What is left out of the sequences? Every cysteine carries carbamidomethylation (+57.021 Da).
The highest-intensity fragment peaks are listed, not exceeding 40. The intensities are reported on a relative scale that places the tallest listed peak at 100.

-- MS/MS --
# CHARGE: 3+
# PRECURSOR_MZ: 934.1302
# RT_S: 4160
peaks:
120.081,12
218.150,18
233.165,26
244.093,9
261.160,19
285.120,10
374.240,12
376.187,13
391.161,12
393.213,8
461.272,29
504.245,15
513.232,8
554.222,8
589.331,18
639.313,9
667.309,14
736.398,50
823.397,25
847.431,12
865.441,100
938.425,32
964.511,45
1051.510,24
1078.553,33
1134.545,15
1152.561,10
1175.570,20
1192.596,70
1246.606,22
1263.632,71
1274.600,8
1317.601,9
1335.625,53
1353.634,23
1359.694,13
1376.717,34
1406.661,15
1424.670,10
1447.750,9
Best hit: IFDQYGVDITNSALANNVEFQSGVAK
How sure: 99%
Explained intensity: 95%
Bonds covered: 20 of 25
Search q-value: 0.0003
Annotated peaks: 120.081 (imm F); 218.150 (y2); 233.165 (a2); 244.093 (int DQ); 261.160 (b2); 374.240 (y4); 376.187 (b3); 391.161 (int FDQ); 461.272 (y5); 504.245 (b4); 554.222 (int FDQY); 589.331 (y6); 639.313 (a5); 667.309 (b5); 736.398 (y7); 823.397 (b7); 847.431 (y8-18); 865.441 (y8); 938.425 (b8); 964.511 (y9); 1051.510 (b9); 1078.553 (y10); 1134.545 (b10-18); 1152.561 (b10); 1175.570 (y11-17); 1192.596 (y11); 1246.606 (y12-17); 1263.632 (y12); 1335.625 (b12-18); 1353.634 (b12); 1359.694 (y13-17); 1376.717 (y13); 1406.661 (b13-18); 1424.670 (b13); 1447.750 (y14)

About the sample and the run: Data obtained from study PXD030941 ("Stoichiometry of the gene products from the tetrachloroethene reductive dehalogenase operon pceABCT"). Enzymatic digestion was performed using trypsin. For these measurements the instrument was Orbitrap Exploris 480.